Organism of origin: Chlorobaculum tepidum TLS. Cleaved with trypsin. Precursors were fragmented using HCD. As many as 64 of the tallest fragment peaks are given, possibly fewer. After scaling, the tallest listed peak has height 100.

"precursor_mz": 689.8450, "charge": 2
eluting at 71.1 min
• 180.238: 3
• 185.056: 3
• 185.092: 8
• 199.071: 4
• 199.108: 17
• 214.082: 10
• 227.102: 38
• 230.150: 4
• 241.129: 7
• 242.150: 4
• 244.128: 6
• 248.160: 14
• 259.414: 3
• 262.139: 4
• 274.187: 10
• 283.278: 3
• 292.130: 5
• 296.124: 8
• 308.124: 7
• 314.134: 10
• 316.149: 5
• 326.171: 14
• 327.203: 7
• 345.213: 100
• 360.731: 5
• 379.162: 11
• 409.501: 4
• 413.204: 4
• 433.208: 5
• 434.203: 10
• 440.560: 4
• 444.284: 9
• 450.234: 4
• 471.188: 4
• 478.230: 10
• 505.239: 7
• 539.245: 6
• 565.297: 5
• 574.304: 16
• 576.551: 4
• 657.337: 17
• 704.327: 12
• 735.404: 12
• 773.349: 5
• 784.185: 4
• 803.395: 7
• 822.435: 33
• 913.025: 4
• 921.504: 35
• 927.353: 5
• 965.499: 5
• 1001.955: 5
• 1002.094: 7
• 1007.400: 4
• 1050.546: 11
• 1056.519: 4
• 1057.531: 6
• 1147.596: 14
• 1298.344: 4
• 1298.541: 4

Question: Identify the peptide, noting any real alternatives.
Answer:
  GSSPEVSGYAVPTK	0.99

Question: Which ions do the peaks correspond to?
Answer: 185.092 internal SP, 199.108 internal PT, 214.082 b3-H2O, 227.102 internal PE, 230.150 y2-H2O, 244.128 internal VSG, 248.160 y2, 292.130 internal GYA, 296.124 internal SPE-H2O, 308.124 internal SGY, 314.134 internal SPE, 316.149 internal EVS, 326.171 internal PEV, 327.203 y3-H2O, 345.213 y3, 379.162 internal SGYA, 413.204 internal SPEV, 444.284 y4, 539.245 b6-H2O, 565.297 y11-H2O^2+, 574.304 y11^2+, 735.404 y7, 822.435 y8, 921.504 y9, 1050.546 y10, 1147.596 y11

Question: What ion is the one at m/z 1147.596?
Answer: mz=1147.596; ion=y11; description=the last 11 residues (PEVSGYAVPTK), charge 1+

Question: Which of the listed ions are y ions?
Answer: y2, y3, y4, y7, y8, y9, y10 and y11.